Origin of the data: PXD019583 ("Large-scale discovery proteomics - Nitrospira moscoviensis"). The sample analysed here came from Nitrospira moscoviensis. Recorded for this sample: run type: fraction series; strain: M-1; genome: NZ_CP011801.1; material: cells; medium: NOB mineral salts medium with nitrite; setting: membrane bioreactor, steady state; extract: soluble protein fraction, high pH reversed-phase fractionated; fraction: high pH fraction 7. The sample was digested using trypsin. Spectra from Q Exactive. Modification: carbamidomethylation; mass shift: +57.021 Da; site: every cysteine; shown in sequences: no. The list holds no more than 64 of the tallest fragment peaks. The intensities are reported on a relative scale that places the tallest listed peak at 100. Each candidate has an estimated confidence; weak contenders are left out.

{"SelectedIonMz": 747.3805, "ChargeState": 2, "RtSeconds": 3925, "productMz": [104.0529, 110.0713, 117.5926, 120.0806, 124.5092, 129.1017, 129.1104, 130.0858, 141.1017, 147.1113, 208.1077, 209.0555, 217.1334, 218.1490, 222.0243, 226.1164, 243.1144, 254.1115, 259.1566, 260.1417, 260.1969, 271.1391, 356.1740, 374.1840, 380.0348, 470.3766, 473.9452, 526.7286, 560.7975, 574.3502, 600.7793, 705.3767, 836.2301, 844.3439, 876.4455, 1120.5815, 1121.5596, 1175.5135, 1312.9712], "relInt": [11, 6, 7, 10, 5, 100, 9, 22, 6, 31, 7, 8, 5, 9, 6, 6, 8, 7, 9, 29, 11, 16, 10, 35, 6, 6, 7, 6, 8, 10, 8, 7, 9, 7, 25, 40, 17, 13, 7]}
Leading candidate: MKNPFGNMSNILK, probability 99%
Chemical formula: C65H108N18O18S2
Monoisotopic mass: 1492.7530 Da
Precursor error: -4.4 ppm
Intensity explained: 64%
Bond coverage: 6 of 12
Protein: Nucleoid-associated protein NITMOv2_0205 (ybaB, A0A0K2G6T8)
Organism: Nitrospira moscoviensis
Order not fixed by the main ion series: M1-K2, P4-F5, G6-M8, S9-I11
Fragment ions: y1 147.1113; y2 260.1969; y5 574.3502; y8 876.4455; y10 1120.5815; y10++ 560.7975; b2 260.1417; b3 374.1840; y1-H2O 129.1017; y1-NH3 130.0858; b2-NH3 243.1144; b3-H2O 356.1740; immonium M 104.0529; immonium F 120.0806